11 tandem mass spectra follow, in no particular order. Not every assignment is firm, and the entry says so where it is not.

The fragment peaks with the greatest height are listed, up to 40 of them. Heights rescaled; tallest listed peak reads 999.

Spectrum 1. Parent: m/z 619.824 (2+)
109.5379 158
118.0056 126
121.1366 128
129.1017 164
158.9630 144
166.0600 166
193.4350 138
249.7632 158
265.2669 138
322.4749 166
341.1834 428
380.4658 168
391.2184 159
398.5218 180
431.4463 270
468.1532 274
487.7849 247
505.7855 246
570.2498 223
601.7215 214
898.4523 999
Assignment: DKPWFDFRK
Confidence: 0.20
Not ruled out: PHRPPQGQPPQ (confidence 0.10)
Another sequence also explains some of the peaks.
What each peak is, assuming the first:
129.10  y1-H2O+
341.18  b3+
898.45  y6+

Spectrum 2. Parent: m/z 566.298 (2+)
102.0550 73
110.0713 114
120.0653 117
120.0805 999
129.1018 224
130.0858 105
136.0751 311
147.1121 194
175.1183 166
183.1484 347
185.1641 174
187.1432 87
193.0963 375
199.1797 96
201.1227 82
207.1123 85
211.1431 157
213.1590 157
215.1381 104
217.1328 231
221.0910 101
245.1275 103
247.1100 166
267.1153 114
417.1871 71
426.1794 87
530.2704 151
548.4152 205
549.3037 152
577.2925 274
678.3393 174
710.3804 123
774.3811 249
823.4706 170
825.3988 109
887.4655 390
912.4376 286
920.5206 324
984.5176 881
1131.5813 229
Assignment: FPLFM(+15.99)AVYK
Confidence: 0.99
Matched intensity: 59%
What each peak is:
120.08  imm. F
129.10  y1-H2O+
130.09  y1-NH3+
136.08  imm. Y
147.11  y1+
183.15  internal PL-CO
211.14  internal PL
217.13  a2+
245.13  b2+
710.38  y6-CH4SO+
774.38  y6+
823.47  y7-CH4SO+
887.47  y7+
920.52  y8-CH4SO+
984.52  y8+
1131.58  p+

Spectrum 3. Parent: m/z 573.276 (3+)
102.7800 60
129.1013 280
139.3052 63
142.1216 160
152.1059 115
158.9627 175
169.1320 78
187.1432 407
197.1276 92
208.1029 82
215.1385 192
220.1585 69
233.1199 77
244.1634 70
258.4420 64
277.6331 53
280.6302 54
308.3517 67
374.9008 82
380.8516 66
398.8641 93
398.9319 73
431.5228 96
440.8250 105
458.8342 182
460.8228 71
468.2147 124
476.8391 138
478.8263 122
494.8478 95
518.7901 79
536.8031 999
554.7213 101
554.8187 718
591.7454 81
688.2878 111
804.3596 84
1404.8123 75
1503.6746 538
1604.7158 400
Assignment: LTFEYDSEPFGKER
Confidence: 0.45
What each peak is:
187.14  a2+
197.13  b2-H2O+
215.14  b2+
1503.67  y12+
1604.72  y13+

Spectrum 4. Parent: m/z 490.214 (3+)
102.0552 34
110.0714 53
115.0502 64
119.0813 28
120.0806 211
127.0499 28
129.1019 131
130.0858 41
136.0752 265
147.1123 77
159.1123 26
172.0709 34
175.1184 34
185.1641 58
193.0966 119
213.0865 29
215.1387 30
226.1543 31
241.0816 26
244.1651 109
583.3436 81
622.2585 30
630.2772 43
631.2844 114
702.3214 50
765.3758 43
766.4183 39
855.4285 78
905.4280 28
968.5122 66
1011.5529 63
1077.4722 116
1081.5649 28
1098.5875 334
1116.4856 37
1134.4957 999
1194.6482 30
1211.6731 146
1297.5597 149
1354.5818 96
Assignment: NGEKPFEC(+57.02)TAC(+57.02)R
Confidence: 0.60
Not ruled out: NFGEDMDDERLK (confidence 0.05)
Another sequence also explains some of the peaks.
What each peak is, assuming the first:
102.06  imm. E
120.08  imm. F
172.07  b2+
175.12  y1+
1297.56  y10+
1354.58  y11+

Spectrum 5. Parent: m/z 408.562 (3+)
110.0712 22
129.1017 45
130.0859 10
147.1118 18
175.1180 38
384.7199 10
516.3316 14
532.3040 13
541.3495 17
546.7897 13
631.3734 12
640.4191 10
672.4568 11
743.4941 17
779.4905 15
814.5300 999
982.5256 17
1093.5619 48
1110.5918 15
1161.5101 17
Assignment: LQDVHVAEGKK
Confidence: 0.90
Matched intensity: 16%
What each peak is:
110.07  imm. H
129.10  y1-H2O+
130.09  y1-NH3+
147.11  y1+
384.72  y7++
532.30  y5+
546.79  y10-H2O++
631.37  y6+
982.53  y9+
1093.56  y10-NH3+
1110.59  y10+

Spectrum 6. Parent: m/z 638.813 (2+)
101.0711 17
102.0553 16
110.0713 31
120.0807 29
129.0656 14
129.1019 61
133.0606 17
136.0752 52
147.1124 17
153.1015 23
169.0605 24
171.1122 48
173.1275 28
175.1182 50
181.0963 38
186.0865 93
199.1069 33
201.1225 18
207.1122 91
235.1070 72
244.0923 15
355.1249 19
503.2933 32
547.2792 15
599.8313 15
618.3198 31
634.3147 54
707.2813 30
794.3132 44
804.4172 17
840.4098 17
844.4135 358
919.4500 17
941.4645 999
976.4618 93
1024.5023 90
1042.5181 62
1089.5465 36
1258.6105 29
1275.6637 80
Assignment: AYTPPEDLQSR
Confidence: 0.99
Matched intensity: 70%
What each peak is:
101.07  imm. Q
102.06  imm. E
136.08  imm. Y
171.11  internal TP-CO
175.12  y1+
181.10  internal TP-H2O
199.11  internal TP
207.11  a2+
235.11  b2+
503.29  y4+
618.32  y5+
844.41  y7+
941.46  y8+
1024.50  y9-H2O+
1042.52  y9+

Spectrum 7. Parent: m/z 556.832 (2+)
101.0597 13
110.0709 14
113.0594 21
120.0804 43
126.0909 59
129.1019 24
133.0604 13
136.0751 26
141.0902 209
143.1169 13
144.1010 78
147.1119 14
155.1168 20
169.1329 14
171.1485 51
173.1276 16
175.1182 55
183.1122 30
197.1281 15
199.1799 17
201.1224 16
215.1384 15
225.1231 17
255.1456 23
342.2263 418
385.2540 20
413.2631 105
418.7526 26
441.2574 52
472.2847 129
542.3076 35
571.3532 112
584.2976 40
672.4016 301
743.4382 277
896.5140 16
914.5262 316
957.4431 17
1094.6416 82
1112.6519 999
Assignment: TVKKNTFFK
Confidence: 0.85
Matched intensity: 15%
What each peak is:
120.08  imm. F
129.10  y1-H2O+
147.11  y1+
173.13  a2+
183.11  b2-H2O+
201.12  b2+
571.35  b5+
672.40  b6+

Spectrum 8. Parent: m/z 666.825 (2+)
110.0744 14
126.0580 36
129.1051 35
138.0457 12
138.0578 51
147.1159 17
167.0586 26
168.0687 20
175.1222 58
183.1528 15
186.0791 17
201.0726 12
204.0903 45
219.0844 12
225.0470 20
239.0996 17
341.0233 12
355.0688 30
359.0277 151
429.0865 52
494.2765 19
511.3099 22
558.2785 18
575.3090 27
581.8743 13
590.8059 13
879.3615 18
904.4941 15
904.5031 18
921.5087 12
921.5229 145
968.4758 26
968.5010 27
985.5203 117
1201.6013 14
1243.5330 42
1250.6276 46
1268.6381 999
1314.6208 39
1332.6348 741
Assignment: MSEPIAEPM(+15.99)RR
Confidence: 0.90
Matched intensity: 39%
What each peak is:
175.12  y1+
201.07  b2-H2O+
511.31  y4-CH4SO+
558.28  y4-NH3+
575.31  y4+
921.52  y8-CH4SO+
968.50  y8-NH3+
985.52  y8+
1201.60  y10+
1332.63  p+

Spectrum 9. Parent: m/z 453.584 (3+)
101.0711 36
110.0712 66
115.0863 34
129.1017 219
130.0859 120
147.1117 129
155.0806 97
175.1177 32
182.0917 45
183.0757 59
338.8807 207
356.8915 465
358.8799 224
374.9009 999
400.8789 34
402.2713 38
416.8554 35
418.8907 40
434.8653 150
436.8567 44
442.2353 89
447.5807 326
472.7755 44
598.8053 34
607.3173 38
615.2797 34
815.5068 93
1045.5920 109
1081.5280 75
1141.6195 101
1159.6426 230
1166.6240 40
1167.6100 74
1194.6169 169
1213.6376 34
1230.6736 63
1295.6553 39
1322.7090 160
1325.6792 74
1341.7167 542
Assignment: QANTEERKAALK
Confidence: 0.99
Matched intensity: 35%
What each peak is:
101.07  a1+
129.10  y1-H2O+
130.09  y1-NH3+
147.11  y1+
182.09  b2-H2O+
183.08  b2-NH3+
402.27  y4+
447.58  p-H2O+++
472.78  y8++
607.32  y11-NH3++
815.51  y7+
1045.59  y9+
1081.53  b10-H2O+
1141.62  y10-H2O+
1159.64  y10+
1194.62  b11-H2O+
1213.64  y11-NH3+
1230.67  y11+

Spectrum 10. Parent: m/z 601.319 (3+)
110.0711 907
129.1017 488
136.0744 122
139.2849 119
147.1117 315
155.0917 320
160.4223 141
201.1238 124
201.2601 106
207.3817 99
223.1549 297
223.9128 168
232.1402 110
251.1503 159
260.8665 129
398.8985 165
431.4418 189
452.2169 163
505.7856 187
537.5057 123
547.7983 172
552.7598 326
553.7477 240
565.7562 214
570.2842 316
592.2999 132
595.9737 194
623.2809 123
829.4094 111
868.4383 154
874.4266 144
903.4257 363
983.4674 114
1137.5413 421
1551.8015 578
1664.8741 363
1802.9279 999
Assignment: HLGGSQQLLHNKQEGR
Confidence: 0.90
Matched intensity: 31%
What each peak is:
110.07  imm. H
223.15  a2+
232.14  y2+
251.15  b2+
452.22  b5+
547.80  y9++
868.44  y7+
1551.80  y14+
1664.87  y15+

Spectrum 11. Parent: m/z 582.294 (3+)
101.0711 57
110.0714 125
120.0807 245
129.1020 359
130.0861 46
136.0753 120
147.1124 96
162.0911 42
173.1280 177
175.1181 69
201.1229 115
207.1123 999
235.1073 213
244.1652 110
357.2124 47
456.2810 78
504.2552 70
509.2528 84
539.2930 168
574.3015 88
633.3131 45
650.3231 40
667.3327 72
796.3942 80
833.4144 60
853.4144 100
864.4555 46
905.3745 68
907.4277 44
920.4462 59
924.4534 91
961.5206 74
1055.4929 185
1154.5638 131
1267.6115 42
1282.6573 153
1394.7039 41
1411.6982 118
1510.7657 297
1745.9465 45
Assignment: SFVEKVMQEQGTHPK
Confidence: 0.99
Matched intensity: 73%
What each peak is:
101.07  imm. Q
110.07  imm. H
120.08  imm. F
129.10  y1-H2O+
130.09  y1-NH3+
147.11  y1+
207.11  a2+
235.11  b2+
244.17  y2+
357.21  internal VEK
456.28  internal VEKV
539.29  y5+
633.31  y11-NH3++
650.32  y6-NH3+
796.39  y7+
907.43  y8-NH3+
924.45  y8+
1055.49  y9+
1154.56  y10+
1282.66  y11+
1411.70  y12+
1510.77  y13+

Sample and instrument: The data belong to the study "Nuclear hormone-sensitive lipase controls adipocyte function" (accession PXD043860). Biological source: Homo sapiens. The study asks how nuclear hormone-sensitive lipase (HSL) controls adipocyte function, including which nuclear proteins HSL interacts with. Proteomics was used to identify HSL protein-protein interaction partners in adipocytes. Proteolysis: trypsin. For these measurements the instrument was Q Exactive. The software merged each recognised isotope cluster into one peak at charge 1.